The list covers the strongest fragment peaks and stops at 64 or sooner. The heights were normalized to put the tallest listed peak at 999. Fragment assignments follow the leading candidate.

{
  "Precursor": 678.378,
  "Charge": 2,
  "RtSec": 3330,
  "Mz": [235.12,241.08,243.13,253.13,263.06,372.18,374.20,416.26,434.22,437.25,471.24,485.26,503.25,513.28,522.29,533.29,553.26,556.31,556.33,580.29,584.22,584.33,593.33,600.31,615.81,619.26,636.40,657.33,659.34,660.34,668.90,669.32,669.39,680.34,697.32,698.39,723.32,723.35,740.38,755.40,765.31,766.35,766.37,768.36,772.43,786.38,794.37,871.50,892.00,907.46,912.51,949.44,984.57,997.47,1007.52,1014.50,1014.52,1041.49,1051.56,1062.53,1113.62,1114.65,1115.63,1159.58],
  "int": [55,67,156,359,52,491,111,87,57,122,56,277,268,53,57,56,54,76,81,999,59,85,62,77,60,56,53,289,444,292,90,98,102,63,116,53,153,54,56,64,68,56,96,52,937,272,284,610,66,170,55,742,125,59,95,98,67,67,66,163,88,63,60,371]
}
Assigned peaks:
416.26 → y4
659.34 → y6
772.43 → y7
871.50 → y8
1113.62 → y10
243.13 → b2
372.18 → b3
485.26 → b4
584.33 → b5
755.40 → y7-NH3
471.24 → internal-EELV
Peptide call: LEELVLENAGLR
Match probability: 0.99
Monoisotopic mass: 1354.7456 Da; Backbone bonds with an ion: 6 of 11; Protein match: F-actin-uncapping protein LRRC16A (CARMIL1, Q5VZK9); Organism: Homo sapiens; Observed mass: 1354.741 Da; Stretches of unproven order: L1-E2, E7-N8, A9-R12

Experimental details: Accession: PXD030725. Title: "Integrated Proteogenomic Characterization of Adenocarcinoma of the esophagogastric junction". Origin (species): Homo sapiens. Conditions of this sample: material: esophagogastric junction tissue. The peptides come from proteins digested with trypsin. MS/MS acquired on autoflex.